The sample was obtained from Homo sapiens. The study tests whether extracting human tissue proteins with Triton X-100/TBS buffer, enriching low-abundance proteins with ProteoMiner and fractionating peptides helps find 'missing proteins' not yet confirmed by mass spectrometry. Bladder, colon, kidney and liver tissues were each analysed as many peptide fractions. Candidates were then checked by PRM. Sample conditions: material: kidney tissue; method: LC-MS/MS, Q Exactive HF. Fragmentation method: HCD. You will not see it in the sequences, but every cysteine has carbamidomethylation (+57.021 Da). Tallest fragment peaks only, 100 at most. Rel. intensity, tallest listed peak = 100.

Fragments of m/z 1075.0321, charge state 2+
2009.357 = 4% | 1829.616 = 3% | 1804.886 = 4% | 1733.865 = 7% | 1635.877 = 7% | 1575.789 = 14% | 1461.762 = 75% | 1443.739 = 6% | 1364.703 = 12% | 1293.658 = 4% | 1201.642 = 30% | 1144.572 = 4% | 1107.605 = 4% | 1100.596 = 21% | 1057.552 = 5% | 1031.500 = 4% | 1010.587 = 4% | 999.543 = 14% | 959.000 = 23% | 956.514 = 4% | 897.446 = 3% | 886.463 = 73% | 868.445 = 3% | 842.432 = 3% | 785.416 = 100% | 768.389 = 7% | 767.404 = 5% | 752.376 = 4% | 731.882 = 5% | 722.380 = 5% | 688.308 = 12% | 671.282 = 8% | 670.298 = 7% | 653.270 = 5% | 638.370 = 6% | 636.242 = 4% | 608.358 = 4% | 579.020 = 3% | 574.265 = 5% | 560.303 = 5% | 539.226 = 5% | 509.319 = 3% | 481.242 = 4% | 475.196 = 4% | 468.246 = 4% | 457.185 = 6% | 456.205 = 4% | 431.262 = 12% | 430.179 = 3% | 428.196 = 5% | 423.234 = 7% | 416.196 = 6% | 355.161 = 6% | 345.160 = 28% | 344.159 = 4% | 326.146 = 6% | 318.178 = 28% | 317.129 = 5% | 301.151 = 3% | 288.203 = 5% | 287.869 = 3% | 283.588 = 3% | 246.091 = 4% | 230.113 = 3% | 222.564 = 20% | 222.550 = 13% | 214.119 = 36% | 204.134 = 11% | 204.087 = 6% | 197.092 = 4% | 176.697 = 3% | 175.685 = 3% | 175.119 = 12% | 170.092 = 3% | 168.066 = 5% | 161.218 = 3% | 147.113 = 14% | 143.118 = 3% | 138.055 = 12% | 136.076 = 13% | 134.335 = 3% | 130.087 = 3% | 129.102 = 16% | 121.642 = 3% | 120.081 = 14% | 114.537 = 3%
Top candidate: VNMAGTNPYTTITPQEINGK
Confidence: confident
Elemental formula: C92H149N25O32S
Calculated monoisotopic mass: 2148.0521 Da
Precursor error: -1.1 ppm
Backbone bonds with an ion: 16 of 19
Organism: Homo sapiens
Observed mass: 2148.050 Da
Peak identities: 129.102 (y1-H2O), 130.087 (y1-NH3), 136.076 (imm. Y), 147.113 (y1), 197.092 (b2-NH3), 204.134 (y2), 214.119 (b2), 230.113 (int(AGT)), 246.091 (int(NM)), 301.151 (y3-NH3), 317.129 (int(NMA)), 318.178 (y3), 344.159 (int(AGTN)), 345.160 (b3), 355.161 (int(PQE)), 416.196 (b4), 431.262 (y4), 456.205 (int(TPQE)), 468.246 (int(PQEI)), 560.303 (y5), 574.265 (b6), 670.298 (b7-H2O), 671.282 (b7-NH3), 688.308 (b7), 722.380 (y13-H2O^2), 767.404 (y7-H2O), 768.389 (y7-NH3), 785.416 (y7), 868.445 (y8-H2O), 886.463 (y8), 999.543 (y9), 1100.596 (y10), 1201.642 (y11), 1364.703 (y12), 1443.739 (y13-H2O), 1461.762 (y13), 1575.789 (y14), 1733.865 (y16)